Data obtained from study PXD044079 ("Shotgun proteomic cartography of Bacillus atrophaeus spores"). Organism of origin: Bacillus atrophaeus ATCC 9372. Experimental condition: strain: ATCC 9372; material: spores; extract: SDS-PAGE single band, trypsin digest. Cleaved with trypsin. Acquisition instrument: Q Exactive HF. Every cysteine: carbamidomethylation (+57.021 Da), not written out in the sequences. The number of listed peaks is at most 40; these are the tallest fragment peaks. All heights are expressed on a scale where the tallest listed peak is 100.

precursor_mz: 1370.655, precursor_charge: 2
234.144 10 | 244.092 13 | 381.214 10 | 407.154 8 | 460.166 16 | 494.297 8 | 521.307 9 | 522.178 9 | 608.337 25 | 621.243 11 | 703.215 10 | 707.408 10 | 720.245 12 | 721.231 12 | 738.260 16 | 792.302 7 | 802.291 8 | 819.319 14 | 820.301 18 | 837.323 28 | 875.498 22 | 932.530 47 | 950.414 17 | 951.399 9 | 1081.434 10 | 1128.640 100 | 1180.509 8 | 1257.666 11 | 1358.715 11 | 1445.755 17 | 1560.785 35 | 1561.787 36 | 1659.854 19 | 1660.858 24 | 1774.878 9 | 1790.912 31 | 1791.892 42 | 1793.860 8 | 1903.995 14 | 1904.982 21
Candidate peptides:
  SENEYDVIMVDSTEPVGPAVNLFSK, confident, 99%
Matched intensity: 83%
From protein: Polyamine aminopropyltransferase (speE, A0ABN3ZF21)
Protein positions: 146-170
Measured neutral mass: 2739.295 Da
Fragment annotation: 234.144 = y2; 381.214 = y3; 494.297 = y4; 608.337 = y5; 707.408 = y6; 875.498 = y8; 932.530 = y9; 1128.640 = y11; 1257.666 = y12; 1358.715 = y13; 1445.755 = y14; 1560.785 = y15; 1659.854 = y16; 1790.912 = y17; 1903.995 = y18; 460.166 = b4; 738.260 = b6; 837.323 = b7; 950.414 = b8; 1081.434 = b9; 1180.509 = b10; 720.245 = b6-18; 721.231 = b6-17; 819.319 = b7-18; 820.301 = b7-17; 244.092 = internal-EN; 407.154 = internal-NEY; 521.307 = internal-PVGPAV; 522.178 = internal-NEYD; 1561.787 = y15 iso1; 1660.858 = y16 iso1